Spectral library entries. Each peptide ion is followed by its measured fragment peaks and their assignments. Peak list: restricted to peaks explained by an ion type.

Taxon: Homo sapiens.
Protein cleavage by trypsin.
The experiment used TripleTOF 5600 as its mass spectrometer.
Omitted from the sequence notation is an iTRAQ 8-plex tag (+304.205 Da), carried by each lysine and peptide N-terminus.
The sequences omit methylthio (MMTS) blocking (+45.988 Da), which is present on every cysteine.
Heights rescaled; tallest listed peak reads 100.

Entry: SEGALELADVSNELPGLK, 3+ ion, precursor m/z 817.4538
  202.083: 6 (internal SN)
  243.135: 7 (internal LE)
  359.739: 9 (y4++)
  392.241: 8 (b1)
  451.316: 44 (y1)
  564.404: 10 (y2)
  621.422: 14 (y3)
  649.342: 24 (b4)
  718.476: 100 (y4)
  762.437: 9 (b5)
  831.548: 6 (y5)
  891.467: 42 (b6)
  1004.542: 9 (b7)
  1190.615: 21 (b9)
  1289.693: 7 (b10)
Reliability: confident

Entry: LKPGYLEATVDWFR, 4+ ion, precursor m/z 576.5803
  136.074: 43 (Imm-Y)
  155.083: 21 (internal PG)
  158.092: 12 (y1-NH3)
  159.091: 17 (Imm-W)
  175.119: 28 (y1)
  305.160: 11 (y2-NH3)
  305.212: 41 (cleaved tag)
  318.145: 15 (internal PGY)
  322.189: 17 (y2)
  418.297: 41 (b1)
  502.838: 17 (b4++)
  508.269: 66 (y3)
  584.370: 28 (b5++)
  623.297: 53 (y4)
  632.401: 12 (b6-NH3++)
  722.350: 22 (y5)
  822.606: 12 (a2)
  823.413: 30 (y6)
  850.593: 100 (b2)
  894.456: 31 (y7)
  1023.480: 10 (y8)
  1409.870: 22 (b7)
Reliability: confident

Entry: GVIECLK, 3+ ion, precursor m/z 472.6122
  362.233: 68 (b1)
  433.310: 41 (a2)
  451.324: 100 (y1)
  461.302: 72 (b2)
  564.410: 19 (y2)
  574.390: 25 (b3)
  703.439: 29 (b4)
  842.450: 7 (y4)
Reliability: confident

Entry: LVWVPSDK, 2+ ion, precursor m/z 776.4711
  159.093: 7 (Imm-W)
  390.301: 8 (a1)
  418.294: 56 (b1)
  451.316: 31 (y1)
  517.364: 37 (b2)
  675.445: 7 (a3)
  703.439: 28 (b3)
  750.424: 47 (y4)
  802.507: 29 (b4)
  849.497: 14 (y5)
  1134.637: 8 (y7)
  1551.930: 100 (precursor)
Reliability: confident